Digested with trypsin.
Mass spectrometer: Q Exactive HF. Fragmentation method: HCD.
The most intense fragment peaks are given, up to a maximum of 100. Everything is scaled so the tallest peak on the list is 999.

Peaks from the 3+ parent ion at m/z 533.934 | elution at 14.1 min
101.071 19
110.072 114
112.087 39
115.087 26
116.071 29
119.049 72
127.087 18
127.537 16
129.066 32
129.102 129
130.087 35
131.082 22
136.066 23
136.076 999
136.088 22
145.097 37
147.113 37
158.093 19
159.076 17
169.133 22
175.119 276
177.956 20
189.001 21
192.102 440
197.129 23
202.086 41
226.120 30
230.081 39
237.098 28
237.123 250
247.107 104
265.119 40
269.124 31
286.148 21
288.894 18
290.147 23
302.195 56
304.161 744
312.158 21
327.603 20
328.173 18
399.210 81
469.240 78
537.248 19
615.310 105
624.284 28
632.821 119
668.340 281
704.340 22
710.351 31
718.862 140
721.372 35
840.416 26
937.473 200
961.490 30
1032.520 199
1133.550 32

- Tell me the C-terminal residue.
  Arginine (R)

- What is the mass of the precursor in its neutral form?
  1598.780 Da. Working: subtract the proton mass 1.00728 from the m/z, then multiply by 3.

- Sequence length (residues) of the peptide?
  Length: 14 residues.

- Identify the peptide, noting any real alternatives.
  YTAGNRPPQPVDER (confidence 0.99)

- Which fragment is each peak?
  101.07 [imm. Q], 112.09 [imm. R-NH3], 129.07 [internal AG], 136.08 [imm. Y], 158.09 [y_1-NH3], 169.13 [internal PV-CO], 175.12 [y_1], 197.13 [internal PV], 226.12 [internal PQ], 237.12 [a_2], 247.11 [b_2-H2O], 265.12 [b_2], 286.15 [y_2-H2O], 304.16 [y_2], 312.16 [internal PVD], 328.17 [internal GNR], 399.21 [internal AGNR], 469.24 [y_8²⁺], 615.31 [y_5], 632.82 [y_11²⁺], 668.34 [y_12²⁺], 704.34 [b_13-H2O²⁺], 710.35 [y_13-NH3²⁺], 718.86 [y_13²⁺], 840.42 [y_7], 937.47 [y_8]

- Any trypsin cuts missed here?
  No.